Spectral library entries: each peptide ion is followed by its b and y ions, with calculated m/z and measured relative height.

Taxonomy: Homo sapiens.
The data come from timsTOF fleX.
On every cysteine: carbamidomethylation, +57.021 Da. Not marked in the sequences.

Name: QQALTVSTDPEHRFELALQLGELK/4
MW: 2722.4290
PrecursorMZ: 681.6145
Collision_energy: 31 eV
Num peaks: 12
400.747 60 y7 2+
446.261 22 y4
542.293 40 b5
641.362 71 b6
687.404 36 y6
728.394 20 b7
841.965 76 y14 2+
871.525 34 y8
890.491 34 y15 2+
998.529 31 y17 2+
1042.045 100 y18 2+
1091.579 59 y19 2+

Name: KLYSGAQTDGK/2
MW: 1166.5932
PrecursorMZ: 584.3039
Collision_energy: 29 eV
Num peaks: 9
420.209 72 y4
620.340 49 b6
676.326 76 y7
748.399 75 b7
763.358 55 y8
926.421 28 y9
964.473 100 b9
1021.495 42 b10
1039.505 74 y10

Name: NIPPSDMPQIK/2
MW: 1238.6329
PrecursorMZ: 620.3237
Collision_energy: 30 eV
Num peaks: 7
325.187 48 b3
485.308 65 y4
616.349 28 y5
755.339 73 b7
818.408 33 y7
915.460 40 y8
1012.513 100 y9

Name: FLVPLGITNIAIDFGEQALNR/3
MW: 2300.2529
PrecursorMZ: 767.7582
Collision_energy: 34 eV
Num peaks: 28
261.160 26 b2
289.162 29 y2
360.228 27 b3
402.246 47 y3
457.281 33 b4
467.741 26 y8 2+
473.283 38 y4
570.365 15 b5
581.796 32 y10 2+
601.342 25 y5
617.315 26 y11 2+
627.386 17 b6
730.384 21 y6
740.471 52 b7
787.406 35 y7
934.474 30 y8
955.561 24 b9
971.523 100 y18 2+
1021.057 26 y19 2+
1049.501 49 y9
1068.645 16 b10
1139.682 20 b11
1162.585 18 y10
1233.622 23 y11
1252.766 25 b12
1346.706 18 y12
1367.793 18 b13
1460.749 11 y13

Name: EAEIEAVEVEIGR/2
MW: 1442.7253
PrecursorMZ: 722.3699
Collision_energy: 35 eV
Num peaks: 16
330.130 48 b3
345.224 46 y3
443.214 43 b4
474.267 30 y4
572.256 40 b5
573.336 47 y5
643.293 56 b6
702.378 72 y6
742.362 46 b7
801.446 39 y7
871.404 10 b8
872.484 100 y8
970.473 42 b9
1001.526 45 y9
1114.610 45 y10
1243.653 27 y11

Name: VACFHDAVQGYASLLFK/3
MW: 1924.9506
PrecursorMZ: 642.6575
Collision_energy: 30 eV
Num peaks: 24
365.652 57 b6 2+
407.265 60 y3
450.705 43 b8 2+
513.785 54 y9 2+
514.735 46 b9 2+
520.349 61 y4
543.245 73 b10 2+
563.319 51 y10 2+
607.381 62 y5
615.271 38 b5
678.419 100 y6
703.812 38 b13 2+
730.298 53 b6
801.335 52 b7
841.482 47 y7
878.430 41 y15 2+
898.503 79 y8
900.403 38 b8
913.948 48 y16 2+
1026.562 43 y9
1028.462 40 b9
1085.483 54 b10
1125.630 26 y10
1311.694 34 y12